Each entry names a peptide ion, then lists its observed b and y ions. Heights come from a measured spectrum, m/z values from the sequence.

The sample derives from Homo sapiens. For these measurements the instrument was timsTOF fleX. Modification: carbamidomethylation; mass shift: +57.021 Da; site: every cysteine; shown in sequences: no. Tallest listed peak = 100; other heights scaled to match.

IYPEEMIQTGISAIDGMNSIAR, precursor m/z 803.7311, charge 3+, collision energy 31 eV
863.404	100 (y8)
703.359	82 (y14^2+)
246.156	77 (y2)
277.155	70 (b2)
488.748	69 (y9^2+)
524.266	63 (y10^2+)
560.315	52 (y5)
876.417	48 (b7)
976.488	48 (y9)
1134.557	47 (y11)
1162.545	45 (b10)
691.356	44 (y6)
748.377	42 (y7)
359.240	41 (y3)
567.782	40 (y11^2+)
1047.525	40 (y10)
446.272	37 (y4)
1004.476	37 (b8)
632.293	33 (b5)
1067.019	33 (y20^2+)
1405.710	24 (y14)
763.333	21 (b6)
1105.523	20 (b9)
1275.629	19 (b11)
1433.698	18 (b13)
1304.663	17 (y13)

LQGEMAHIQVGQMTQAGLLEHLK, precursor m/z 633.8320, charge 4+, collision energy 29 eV
880.525	100 (y8)
809.488	94 (y7)
504.750	86 (b9^2+)
260.197	74 (y2)
555.319	73 (y10^2+)
376.737	70 (y6^2+)
440.766	67 (y8^2+)
752.466	67 (y6)
639.382	65 (y5)
405.248	64 (y7^2+)
526.298	64 (y4)
767.350	64 (b7)
826.943	63 (y15^2+)
1008.584	63 (y9)
582.795	60 (b11^2+)
646.824	55 (b12^2+)
1008.493	51 (b9)
1109.631	49 (y10)
947.469	47 (b18^2+)
987.533	45 (y18^2+)
397.256	40 (y3)
1240.672	36 (y11)
762.869	30 (b14^2+)
242.150	19 (b2)
1107.562	18 (b10)
1292.642	16 (b12)

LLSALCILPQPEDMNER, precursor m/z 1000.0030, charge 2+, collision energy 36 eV
884.527	100 (b8)
1109.639	99 (b10)
498.329	84 (b5)
1115.479	81 (y9)
771.443	58 (b7)
658.359	55 (b6)
890.367	38 (y7)
1228.563	26 (y10)

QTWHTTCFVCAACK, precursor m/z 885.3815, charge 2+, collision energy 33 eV
609.248	100 (y5)
1015.416	60 (y8)
1116.464	47 (y9)
708.317	15 (y6)
1217.511	12 (y10)

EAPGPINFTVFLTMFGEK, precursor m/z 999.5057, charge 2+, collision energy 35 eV
480.245	100 (y4)
679.341	62 (b7)
826.409	33 (b8)
712.333	31 (y6)
1173.594	26 (b11)

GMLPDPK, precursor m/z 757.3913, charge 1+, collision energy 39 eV
244.166	100 (y2)
611.286	48 (b6)
456.245	29 (y4)
514.233	25 (b5)
569.329	14 (y5)

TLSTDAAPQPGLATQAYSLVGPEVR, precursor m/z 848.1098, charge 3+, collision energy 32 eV
829.449	100 (y16^2+)
557.304	91 (y5)
656.373	72 (y6)
1164.595	68 (y23^2+)
500.283	55 (y4)
856.489	50 (y8)
660.320	47 (b7)
885.431	44 (b9)
1090.589	42 (y10)
1019.552	19 (y9)

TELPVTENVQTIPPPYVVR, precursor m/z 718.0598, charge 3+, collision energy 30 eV
827.477	100 (y7)
1041.609	78 (y9)
414.242	58 (y7^2+)
770.393	53 (b7)
730.425	38 (y6)
884.436	24 (b8)

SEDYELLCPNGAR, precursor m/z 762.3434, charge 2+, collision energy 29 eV
674.304	100 (y6)
514.273	36 (y5)
787.388	31 (y7)
1010.414	29 (b8)
495.172	24 (b4)
737.299	22 (b6)
624.215	21 (b5)
332.109	20 (b3)
900.472	19 (y8)
850.383	17 (b7)
1349.568	15 (b12)
1192.578	12 (y10)
1307.605	12 (y11)
1029.515	9 (y9)